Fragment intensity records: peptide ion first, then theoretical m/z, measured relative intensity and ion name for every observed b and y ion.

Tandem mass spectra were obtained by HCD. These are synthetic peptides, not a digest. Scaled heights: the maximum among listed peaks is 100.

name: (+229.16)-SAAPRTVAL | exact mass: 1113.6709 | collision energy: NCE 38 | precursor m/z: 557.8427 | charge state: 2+
132.10: 15.0 <y1>
203.14: 35.0 <y2>
302.21: 2.0 <y3>
317.20: 26.0 <b1>
356.72: 49.0 <b5^2>
388.24: 23.0 <b2>
407.24: 19.0 <b6^2>
456.78: 19.0 <b7^2>
459.28: 100.0 <b3>
492.30: 39.0 <b8^2>
556.33: 4.0 <b4>
559.36: 2.0 <y5>
656.41: 19.0 <y6>
727.45: 13.0 <y7>
798.48: 23.0 <y8>
912.55: 2.0 <b7>

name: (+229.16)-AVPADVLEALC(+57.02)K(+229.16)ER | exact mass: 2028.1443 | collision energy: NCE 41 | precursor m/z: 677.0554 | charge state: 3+
175.12: 35.0 <y1>
301.21: 100.0 <b1>
304.16: 3.0 <y2>
331.21: 2.0 <y3^2>
400.28: 88.0 <b2>
411.23: 2.0 <y4^2>
467.77: 2.0 <y5^2>
503.29: 30.0 <y6^2>
567.81: 7.0 <y7^2>
568.37: 9.0 <b4>
624.35: 9.0 <y8^2>
661.42: 6.0 <y3>
673.89: 35.0 <y9^2>
683.39: 100.0 <b5>
731.40: 8.0 <y10^2>
766.92: 3.0 <y11^2>
782.46: 41.0 <b6>
815.45: 87.0 <y12^2>
821.45: 13.0 <y4>
864.98: 10.0 <y13^2>
895.55: 8.0 <b7>
928.02: 7.0 <b13^2>
934.53: 11.0 <y5>
1005.57: 20.0 <y6>
1024.59: 9.0 <b8>
1095.62: 2.0 <b9>
1134.61: 24.0 <y7>
1247.70: 18.0 <y8>
1346.77: 8.0 <y9>
1461.79: 7.0 <y10>
1532.83: 3.0 <y11>
1629.88: 12.0 <y12>

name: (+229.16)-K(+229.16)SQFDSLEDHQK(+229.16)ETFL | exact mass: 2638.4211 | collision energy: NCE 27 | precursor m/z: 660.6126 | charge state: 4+
132.10: 4.0 <y1>
279.17: 7.0 <y2>
294.22: 5.0 <b1^2>
401.76: 9.0 <b3^2>
497.79: 8.0 <y6^2>
532.81: 31.0 <b5^2>
549.29: 32.0 <b10^3>
566.32: 100.0 <y7^2>
576.33: 11.0 <b6^2>
591.98: 40.0 <b11^3>
623.84: 83.0 <y8^2>
697.39: 48.0 <b8^2>
711.06: 11.0 <b12^3>
754.90: 78.0 <b9^2>
787.76: 8.0 <b14^3>
788.41: 12.0 <y11^2>
823.43: 14.0 <b10^2>
866.52: 30.0 <y5>
994.58: 16.0 <y6>

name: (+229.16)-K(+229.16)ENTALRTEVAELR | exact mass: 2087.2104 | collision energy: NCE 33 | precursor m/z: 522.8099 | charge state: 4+
175.12: 18.2 <y1>
288.20: 63.6 <y2>
358.74: 4.5 <b2^2>
424.60: 9.1 <b7^3>
466.28: 4.5 <b4^2>
488.28: 9.1 <y4>
501.30: 13.6 <b9^3>
501.80: 9.1 <b5^2>
558.00: 18.2 <b11^3>
558.34: 18.2 <b6^2>
587.35: 9.1 <y5>
601.01: 100.0 <b12^3>
638.71: 9.1 <b13^3>
686.88: 9.1 <y12^2>
817.44: 4.5 <y7>

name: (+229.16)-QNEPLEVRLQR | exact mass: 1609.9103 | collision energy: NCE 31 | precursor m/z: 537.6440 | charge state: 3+
175.12: 25.0 <y1>
336.22: 100.0 <y5^2>
358.23: 7.1 <b1>
416.26: 7.1 <y3>
472.27: 14.3 <b2>
505.81: 78.6 <y8^2>
598.34: 7.1 <b8^2>
601.31: 64.3 <b3>
627.35: 7.1 <y10^2>
718.91: 25.0 <b10^2>
811.45: 7.1 <b5>
940.49: 28.6 <b6>

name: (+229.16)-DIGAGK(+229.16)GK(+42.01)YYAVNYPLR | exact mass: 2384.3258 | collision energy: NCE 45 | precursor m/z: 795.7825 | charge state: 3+
175.12: 55.0 <y1>
345.20: 100.0 <b1>
385.26: 19.0 <y3>
458.28: 16.0 <b2>
500.81: 4.0 <b6^2>
515.30: 21.0 <b3>
529.32: 4.0 <b7^2>
548.32: 12.0 <y4>
586.34: 13.0 <b4>
614.38: 28.0 <b8^2>
643.36: 7.0 <b5>
662.36: 9.0 <y5>
695.91: 23.0 <b9^2>
761.43: 4.0 <y6>
777.44: 11.0 <b10^2>
832.47: 4.0 <y7>
995.53: 5.0 <y8>

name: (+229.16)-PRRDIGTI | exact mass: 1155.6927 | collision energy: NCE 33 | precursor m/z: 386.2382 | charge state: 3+
132.10: 76.4 <y1>
233.15: 29.1 <y2>
290.17: 5.5 <y3>
320.22: 27.3 <b3^2>
377.73: 100.0 <b4^2>
403.26: 5.5 <y4>
434.27: 12.7 <b5^2>
462.78: 74.6 <b6^2>
513.31: 23.6 <b7^2>